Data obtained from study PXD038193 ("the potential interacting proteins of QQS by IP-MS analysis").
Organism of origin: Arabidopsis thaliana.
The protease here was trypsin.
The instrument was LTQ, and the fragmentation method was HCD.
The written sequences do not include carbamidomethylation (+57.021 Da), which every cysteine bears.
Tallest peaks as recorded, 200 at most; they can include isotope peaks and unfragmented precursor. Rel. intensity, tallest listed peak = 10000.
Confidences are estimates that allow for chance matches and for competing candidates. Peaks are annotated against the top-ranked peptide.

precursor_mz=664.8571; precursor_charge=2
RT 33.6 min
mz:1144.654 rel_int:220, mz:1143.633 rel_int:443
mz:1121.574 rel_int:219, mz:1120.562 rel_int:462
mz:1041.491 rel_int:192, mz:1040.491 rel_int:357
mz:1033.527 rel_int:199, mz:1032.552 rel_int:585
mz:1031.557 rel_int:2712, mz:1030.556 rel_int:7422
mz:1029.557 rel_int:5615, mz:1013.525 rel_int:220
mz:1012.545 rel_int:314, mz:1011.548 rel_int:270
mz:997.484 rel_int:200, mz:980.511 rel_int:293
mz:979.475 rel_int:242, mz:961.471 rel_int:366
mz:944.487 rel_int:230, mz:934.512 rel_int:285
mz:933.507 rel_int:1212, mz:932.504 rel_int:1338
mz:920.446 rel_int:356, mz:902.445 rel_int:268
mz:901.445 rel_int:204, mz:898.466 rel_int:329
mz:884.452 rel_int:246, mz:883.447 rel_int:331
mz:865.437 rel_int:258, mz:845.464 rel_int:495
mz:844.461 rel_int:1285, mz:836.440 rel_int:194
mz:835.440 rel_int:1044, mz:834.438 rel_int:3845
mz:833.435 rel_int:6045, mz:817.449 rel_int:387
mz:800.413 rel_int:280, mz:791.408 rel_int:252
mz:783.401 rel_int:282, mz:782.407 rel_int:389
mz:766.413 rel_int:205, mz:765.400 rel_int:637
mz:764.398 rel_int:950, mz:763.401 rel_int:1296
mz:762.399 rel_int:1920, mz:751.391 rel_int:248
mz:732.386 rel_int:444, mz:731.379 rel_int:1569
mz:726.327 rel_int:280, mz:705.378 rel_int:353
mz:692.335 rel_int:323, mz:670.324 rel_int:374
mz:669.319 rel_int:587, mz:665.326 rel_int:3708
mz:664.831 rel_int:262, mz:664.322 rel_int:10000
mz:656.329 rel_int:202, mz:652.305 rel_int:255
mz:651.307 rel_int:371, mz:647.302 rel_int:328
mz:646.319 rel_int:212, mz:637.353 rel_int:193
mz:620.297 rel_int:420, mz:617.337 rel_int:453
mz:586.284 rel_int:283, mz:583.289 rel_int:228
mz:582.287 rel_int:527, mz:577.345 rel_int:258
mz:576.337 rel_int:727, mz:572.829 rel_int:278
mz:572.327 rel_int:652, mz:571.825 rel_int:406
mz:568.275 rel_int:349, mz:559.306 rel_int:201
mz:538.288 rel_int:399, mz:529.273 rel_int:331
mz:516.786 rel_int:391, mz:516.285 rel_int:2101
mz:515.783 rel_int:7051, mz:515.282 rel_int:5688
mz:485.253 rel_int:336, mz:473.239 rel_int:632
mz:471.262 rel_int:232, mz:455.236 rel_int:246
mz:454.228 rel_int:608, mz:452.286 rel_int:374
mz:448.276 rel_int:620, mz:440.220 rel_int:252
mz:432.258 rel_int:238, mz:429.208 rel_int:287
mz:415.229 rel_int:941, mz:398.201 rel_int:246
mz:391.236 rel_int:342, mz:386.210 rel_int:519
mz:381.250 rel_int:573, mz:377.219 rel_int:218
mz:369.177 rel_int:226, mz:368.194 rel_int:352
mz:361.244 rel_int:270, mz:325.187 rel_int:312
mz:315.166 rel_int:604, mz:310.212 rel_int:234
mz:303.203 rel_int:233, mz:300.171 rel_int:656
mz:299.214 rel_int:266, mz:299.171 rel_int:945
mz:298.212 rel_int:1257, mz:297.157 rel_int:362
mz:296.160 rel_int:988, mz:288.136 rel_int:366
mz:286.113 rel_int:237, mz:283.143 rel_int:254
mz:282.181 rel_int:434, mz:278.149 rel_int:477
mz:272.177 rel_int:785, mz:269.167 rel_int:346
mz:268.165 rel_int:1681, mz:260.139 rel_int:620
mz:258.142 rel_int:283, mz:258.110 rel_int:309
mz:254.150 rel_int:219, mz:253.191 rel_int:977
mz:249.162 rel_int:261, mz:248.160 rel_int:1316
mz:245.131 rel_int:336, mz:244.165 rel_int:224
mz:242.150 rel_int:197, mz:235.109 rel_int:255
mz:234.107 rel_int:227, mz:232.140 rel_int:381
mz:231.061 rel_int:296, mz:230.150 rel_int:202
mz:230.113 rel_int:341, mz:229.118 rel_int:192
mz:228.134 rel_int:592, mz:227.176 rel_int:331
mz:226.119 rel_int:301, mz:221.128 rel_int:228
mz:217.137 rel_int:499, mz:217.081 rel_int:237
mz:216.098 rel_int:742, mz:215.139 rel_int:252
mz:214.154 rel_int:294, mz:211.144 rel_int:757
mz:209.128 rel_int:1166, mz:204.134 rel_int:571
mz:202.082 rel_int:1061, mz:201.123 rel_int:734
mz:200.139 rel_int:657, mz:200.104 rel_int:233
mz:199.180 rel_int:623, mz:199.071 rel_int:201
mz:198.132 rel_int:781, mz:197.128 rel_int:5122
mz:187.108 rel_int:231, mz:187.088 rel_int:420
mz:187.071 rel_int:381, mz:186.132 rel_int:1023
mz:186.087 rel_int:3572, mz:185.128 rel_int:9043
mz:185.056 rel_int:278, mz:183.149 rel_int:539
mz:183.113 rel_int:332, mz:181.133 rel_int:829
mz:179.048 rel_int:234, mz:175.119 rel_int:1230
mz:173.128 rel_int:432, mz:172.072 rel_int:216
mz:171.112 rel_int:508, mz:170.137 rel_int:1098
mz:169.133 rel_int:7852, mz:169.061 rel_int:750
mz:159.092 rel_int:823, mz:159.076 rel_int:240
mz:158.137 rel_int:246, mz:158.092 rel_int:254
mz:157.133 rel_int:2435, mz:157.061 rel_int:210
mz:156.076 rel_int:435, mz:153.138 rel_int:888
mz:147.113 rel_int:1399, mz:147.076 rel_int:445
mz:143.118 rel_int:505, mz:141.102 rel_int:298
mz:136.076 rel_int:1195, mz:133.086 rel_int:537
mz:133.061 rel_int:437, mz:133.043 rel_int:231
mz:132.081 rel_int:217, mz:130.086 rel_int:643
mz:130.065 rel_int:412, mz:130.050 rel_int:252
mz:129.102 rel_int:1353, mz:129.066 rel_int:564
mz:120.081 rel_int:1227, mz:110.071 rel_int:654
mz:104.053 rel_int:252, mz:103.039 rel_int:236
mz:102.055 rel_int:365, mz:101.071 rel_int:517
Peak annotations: 175.119 is y1, 232.140 is y2, 432.258 is y4, 617.337 is y6, 731.379 is y7, 844.461 is y8, 1030.556 is y9, 515.783 is y9++, 1143.633 is y10, 572.327 is y10++, 186.087 is b2, 299.171 is b3, 485.253 is b4, 415.229 is y4-NH3, 1012.545 is y9-H2O, 1013.525 is y9-NH3, 169.061 is b2-NH3, 751.391 is b7-H2O, 158.092 is a2, 101.071 is Imm-Q, 159.092 is Imm-W, 187.088 is b2 M+1, 516.285 is y9++ M+1, 516.786 is y9++ M+2, 572.829 is y10++ M+1, 732.386 is y7 M+1, 845.464 is y8 M+1, 1031.557 is y9 M+1, 1032.552 is y9 M+2
Rank 1: GQIWINGQSLGR (prob. 0.99)
Molecular formula: C58H93N19O17
Share of listed intensity explained: 22%
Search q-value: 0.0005
Order not fixed by the main ion series: G1-Q2, G7-Q8, S9-L10